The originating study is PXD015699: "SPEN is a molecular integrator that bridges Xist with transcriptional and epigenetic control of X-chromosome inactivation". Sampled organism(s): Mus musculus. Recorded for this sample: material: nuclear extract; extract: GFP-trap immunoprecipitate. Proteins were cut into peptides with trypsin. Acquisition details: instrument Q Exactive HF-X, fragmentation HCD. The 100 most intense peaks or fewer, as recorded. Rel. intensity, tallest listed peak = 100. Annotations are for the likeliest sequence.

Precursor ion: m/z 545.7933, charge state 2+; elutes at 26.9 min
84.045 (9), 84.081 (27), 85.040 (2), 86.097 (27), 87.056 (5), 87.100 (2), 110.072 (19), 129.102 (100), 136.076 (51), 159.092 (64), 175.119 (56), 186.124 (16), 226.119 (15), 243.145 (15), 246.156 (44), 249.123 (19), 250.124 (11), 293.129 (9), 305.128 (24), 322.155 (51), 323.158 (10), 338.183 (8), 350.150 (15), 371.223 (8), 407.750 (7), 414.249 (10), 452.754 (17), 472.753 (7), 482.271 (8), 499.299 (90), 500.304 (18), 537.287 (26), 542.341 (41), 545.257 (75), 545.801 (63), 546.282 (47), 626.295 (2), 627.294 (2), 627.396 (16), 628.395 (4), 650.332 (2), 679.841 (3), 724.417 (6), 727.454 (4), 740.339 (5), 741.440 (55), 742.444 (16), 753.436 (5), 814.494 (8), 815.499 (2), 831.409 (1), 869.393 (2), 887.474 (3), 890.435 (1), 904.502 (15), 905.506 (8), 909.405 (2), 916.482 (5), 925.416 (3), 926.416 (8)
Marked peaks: y1 at 175.119, y4 at 499.299, y5 at 627.396, y6 at 741.440, y6++ at 371.223, y7 at 904.502, y7++ at 452.754, b2 at 350.150, y4-NH3 at 482.271, y6-NH3 at 724.417, y7-NH3 at 887.474, a2 at 322.155, internal-NK at 243.145, immonium K-NH3 at 84.081, immonium L/I at 86.097, immonium N at 87.056, immonium Y at 136.076, immonium W at 159.092, immonium L/I M+1 at 87.100, a2 M+1 at 323.158, y4 M+1 at 500.304, y5 M+1 at 628.395, y6 M+1 at 742.444, y7 M+1 at 905.506
Best candidate: WYNKPLNR - firm, 99%
Mods: none; Molecular formula: C51H75N15O12; Share of listed intensity explained: 49%; Backbone bonds with an ion: 5 of 7; From protein: Serine/threonine-protein kinase Chk1 (Chek1, O35280); Neutral mass: 1089.572 Da; Residues the ladder does not order: P5-N7